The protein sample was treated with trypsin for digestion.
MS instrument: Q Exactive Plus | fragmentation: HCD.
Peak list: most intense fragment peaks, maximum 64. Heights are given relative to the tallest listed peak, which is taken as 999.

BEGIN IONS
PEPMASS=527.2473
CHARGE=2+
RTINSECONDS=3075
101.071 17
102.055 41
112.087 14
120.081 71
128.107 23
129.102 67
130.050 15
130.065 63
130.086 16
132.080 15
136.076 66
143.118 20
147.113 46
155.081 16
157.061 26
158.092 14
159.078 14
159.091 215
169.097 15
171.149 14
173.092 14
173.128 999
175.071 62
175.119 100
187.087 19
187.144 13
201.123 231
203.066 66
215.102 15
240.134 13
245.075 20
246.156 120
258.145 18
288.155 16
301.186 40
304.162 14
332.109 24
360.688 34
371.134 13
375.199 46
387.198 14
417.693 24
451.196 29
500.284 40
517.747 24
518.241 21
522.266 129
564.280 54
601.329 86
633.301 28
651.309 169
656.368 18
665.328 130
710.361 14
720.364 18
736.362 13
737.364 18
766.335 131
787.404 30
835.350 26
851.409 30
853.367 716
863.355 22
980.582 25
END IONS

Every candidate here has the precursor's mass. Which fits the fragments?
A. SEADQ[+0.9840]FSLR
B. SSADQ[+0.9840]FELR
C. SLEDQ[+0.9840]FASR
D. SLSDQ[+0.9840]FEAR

D fits best. A count of matched b and y ions gives 1 for A, 2 for B, 3 for C and 9 for D.

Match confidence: 99%
Fragment annotation:
m/z 102.055: imm E
m/z 112.087: imm R-NH3
m/z 120.081: imm F
m/z 158.092: y1-NH3+
m/z 173.128: a2+
m/z 175.071: internal SD-CO
m/z 175.119: y1+
m/z 201.123: b2+
m/z 203.066: internal SD
m/z 245.075: internal DQ[+0.9840]
m/z 246.156: y2+
m/z 288.155: b3+
m/z 332.109: internal SDQ[+0.9840]
m/z 375.199: y3+
m/z 518.241: precursor-H2O++
m/z 522.266: y4+
m/z 633.301: y5-H2O+
m/z 651.309: y5+
m/z 766.335: y6+
m/z 835.350: y7-H2O+
m/z 853.367: y7+